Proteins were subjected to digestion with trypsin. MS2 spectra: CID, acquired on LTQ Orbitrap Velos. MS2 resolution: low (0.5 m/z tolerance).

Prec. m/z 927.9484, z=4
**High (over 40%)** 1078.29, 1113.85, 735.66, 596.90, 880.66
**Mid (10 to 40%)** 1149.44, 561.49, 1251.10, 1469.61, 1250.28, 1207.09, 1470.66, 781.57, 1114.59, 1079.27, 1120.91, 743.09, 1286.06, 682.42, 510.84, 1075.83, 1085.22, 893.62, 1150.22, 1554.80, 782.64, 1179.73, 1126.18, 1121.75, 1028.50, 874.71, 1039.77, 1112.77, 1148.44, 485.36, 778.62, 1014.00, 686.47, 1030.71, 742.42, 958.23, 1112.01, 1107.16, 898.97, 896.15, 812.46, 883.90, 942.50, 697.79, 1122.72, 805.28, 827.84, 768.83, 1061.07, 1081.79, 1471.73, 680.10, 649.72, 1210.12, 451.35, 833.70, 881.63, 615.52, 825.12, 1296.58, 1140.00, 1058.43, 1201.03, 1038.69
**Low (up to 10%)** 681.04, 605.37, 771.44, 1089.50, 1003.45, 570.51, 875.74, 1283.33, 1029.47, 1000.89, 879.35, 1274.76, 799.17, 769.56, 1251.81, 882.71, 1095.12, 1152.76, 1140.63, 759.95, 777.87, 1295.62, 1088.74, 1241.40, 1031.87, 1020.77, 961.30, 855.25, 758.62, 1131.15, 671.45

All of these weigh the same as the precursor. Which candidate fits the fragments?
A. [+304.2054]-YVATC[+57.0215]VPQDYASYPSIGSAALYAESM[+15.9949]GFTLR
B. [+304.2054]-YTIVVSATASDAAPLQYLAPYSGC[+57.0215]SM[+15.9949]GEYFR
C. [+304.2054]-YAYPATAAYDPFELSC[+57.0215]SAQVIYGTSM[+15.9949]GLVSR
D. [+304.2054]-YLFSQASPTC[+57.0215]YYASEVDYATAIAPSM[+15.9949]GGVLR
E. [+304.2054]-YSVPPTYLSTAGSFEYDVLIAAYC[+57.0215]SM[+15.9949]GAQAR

B, i.e. [+304.2054]-YTIVVSATASDAAPLQYLAPYSGC[+57.0215]SM[+15.9949]GEYFR. Matched ions (b and y): 3 for A, 21 for B, 3 for C, 3 for D and 5 for E.

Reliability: 99%
Fragment assignments:
485.36: y3
671.45: y5
682.42: b3
735.66: y12 2+
781.57: b4
782.64: b4 M+1
880.66: b5
881.63: b5 M+1
1028.50: b17 2+
1038.69: b7
1078.29: y18 2+
1085.22: b18 2+
1113.85: y19 2+
1120.91: b19 2+
1149.44: y20 2+
1250.28: y22 2+
1251.10: b21 2+
1469.61: y12
1470.66: y12 M+1
1554.80: b13